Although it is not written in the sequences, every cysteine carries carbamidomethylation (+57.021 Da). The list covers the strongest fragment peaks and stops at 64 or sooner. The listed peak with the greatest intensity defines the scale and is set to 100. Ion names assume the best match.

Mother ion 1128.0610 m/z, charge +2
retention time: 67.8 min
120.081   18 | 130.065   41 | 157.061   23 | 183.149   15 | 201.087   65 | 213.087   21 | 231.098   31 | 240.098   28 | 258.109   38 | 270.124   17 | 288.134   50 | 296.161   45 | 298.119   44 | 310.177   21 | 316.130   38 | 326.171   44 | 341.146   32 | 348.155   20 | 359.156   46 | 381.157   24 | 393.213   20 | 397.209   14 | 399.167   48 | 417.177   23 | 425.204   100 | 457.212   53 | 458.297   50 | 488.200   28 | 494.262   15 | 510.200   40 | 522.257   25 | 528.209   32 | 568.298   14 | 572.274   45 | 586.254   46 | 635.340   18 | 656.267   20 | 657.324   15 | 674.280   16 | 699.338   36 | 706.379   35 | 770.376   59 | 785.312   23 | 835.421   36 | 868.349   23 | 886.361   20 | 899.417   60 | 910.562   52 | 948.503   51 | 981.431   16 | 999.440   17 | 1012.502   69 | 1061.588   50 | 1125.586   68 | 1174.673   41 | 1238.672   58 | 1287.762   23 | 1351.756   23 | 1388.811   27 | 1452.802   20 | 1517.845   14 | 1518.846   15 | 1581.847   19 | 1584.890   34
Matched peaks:
m/z 310.18: y2+ +YK
m/z 457.21: y3+ +M(ox)
m/z 586.25: y4+ +E
m/z 699.34: y5+ +L
m/z 770.38: y6+ +A
m/z 899.42: y7+ +E
m/z 1012.50: y8+ +L
m/z 1125.59: y9+ +L
m/z 1238.67: y10+ +L
m/z 1351.76: y11+ +L
m/z 1452.80: y12+ +T
m/z 1581.85: y13+ +E
m/z 316.13: b2+ +EW
m/z 417.18: b3+ +T
m/z 674.28: b5+ +EQ
m/z 393.21: y3-CH4SO+
m/z 522.26: y4-CH4SO+
m/z 635.34: y5-CH4SO+
m/z 706.38: y6-CH4SO+
m/z 835.42: y7-CH4SO+
m/z 948.50: y8-CH4SO+
m/z 1061.59: y9-CH4SO+
m/z 1174.67: y10-CH4SO+
m/z 1287.76: y11-CH4SO+
m/z 1388.81: y12-CH4SO+
m/z 1517.85: y13-CH4SO+
m/z 298.12: b2-H2O+
m/z 399.17: b3-H2O+
m/z 528.21: b4-H2O+
m/z 656.27: b5-H2O+
m/z 785.31: b6-H2O+
m/z 886.36: b7-H2O+
m/z 999.44: b8-H2O+
m/z 288.13: a2+
m/z 341.15: TEQ-H2O internal
m/z 359.16: TEQ internal
m/z 488.20: TEQE internal
m/z 1518.85: y13-CH4SO+ isotope
Sequences that fit:
* EWTEQETLLLLEALEM(ox)YK - very high
Intensity explained: 61%
Bond coverage: 14 of 17
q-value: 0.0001
Measured neutral mass: 2254.107 Da

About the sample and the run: Experimental condition: material: SDS-PAGE gel band of immunoprecipitate; treatment: immunoprecipitation with monoclonal antibody; extract: antibody pull-down, in-gel digest. The digestion used trypsin. The spectra were recorded with HCD fragmentation.